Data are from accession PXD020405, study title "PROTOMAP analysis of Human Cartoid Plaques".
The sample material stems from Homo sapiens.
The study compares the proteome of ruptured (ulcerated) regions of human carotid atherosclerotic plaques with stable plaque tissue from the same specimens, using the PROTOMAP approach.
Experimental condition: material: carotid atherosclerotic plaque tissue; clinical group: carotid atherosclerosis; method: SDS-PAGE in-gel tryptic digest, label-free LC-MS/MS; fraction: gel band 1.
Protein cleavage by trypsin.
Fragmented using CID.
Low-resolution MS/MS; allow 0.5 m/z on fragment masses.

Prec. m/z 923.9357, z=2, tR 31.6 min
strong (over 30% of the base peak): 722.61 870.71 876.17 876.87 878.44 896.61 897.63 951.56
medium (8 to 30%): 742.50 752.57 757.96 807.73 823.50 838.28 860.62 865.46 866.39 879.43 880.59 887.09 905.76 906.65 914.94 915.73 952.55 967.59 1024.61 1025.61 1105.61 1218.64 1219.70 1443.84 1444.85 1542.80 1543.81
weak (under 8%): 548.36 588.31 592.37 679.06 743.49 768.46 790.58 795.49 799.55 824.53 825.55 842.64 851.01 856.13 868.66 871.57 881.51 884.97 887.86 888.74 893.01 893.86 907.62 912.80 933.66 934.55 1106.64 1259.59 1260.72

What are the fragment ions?
mz,ion
588.31,y6+
742.50,y8+ +PG
799.55,y9+ +G
896.61,y10+ +P
967.59,y11+ +A
1024.61,y12+ +G
1218.64,y13+ +H(cam)
1443.84,y15+ +PQ
722.61,y15++
757.96,y16++ +A
838.28,y17++ +C(cam)
823.50,b7+
880.59,b8+ +G
951.56,b9+ +A
1105.61,b11+ +PG
1259.59,b13+ +PG
1542.80,b16+ +PAD
807.73,b17++ +A
851.01,b18++ +S
933.66,b9-H2O+
795.49,a7+
914.94,prec-H2O++
743.49,y8+ isotope
824.53,b7+ isotope
881.51,b8+ isotope
897.63,y10+ isotope
952.55,b9+ isotope
1025.61,y12+ isotope
1106.64,b11+ isotope
1219.70,y13+ isotope
1260.72,b13+ isotope
1444.85,y15+ isotope
1543.81,b16+ isotope

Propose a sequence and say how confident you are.
ATC(cam)APQH(cam)GAPGPGPADASK [strong]